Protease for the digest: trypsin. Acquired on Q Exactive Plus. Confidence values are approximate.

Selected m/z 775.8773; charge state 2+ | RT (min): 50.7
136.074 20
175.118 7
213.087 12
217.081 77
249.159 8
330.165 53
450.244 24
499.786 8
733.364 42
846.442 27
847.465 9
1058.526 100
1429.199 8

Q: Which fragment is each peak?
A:
ion	m/z
y1 +R	175.118
y3 +QF	450.244
y6 +PAD	733.364
y7 +L	846.442
y9 +PD	1058.526
b2 +SE	217.081
b3 +L	330.165
PD internal	213.087
imm(Y)	136.074

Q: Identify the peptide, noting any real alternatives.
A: SELYPDLPADQFR - 0.99